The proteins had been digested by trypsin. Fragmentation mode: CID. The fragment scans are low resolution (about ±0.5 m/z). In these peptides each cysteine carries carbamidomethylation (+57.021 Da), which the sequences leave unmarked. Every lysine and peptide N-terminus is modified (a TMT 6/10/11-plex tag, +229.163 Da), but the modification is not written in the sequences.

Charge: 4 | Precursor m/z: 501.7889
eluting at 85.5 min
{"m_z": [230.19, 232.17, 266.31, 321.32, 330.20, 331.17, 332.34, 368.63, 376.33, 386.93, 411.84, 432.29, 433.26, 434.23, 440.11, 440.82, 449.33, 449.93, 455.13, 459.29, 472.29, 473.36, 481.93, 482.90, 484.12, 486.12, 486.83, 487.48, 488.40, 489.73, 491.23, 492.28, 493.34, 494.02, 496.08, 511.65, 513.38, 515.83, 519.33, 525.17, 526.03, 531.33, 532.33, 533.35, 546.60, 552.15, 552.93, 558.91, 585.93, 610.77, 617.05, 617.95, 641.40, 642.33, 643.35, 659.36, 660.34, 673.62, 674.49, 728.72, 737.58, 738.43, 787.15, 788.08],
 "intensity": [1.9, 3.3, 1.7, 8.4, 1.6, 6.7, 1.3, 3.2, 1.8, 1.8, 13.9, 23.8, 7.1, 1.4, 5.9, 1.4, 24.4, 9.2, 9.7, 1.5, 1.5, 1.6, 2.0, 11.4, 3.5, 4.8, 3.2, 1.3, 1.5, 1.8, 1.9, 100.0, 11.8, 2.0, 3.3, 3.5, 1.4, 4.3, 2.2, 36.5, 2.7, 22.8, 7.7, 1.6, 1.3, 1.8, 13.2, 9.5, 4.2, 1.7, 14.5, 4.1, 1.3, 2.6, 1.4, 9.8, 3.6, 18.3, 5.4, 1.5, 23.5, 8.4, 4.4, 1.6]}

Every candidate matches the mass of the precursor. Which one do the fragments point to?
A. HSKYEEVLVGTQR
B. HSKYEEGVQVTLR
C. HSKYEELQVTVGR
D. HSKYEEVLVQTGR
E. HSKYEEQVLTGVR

Which one? C, HSKYEELQVTVGR. How many b and y ions does each candidate match? 11 for A, 10 for B, 23 for C, 12 for D and 14 for E.

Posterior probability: 99%
Fragment matches: y2 232.17, y6-H2O++ 321.32, y3 331.17, b6+++ 411.84, y4 432.29, y4 isotope 433.26, b7+++ 449.33, b8+++ 492.28, y9++ 515.83, b9+++ 525.17, y5 531.33, y5 isotope 532.33, b10+++ 558.91, b6++ 617.05, y6 659.36, y6 isotope 660.34, b7++ 673.62, b8++ 737.58, b9++ 787.15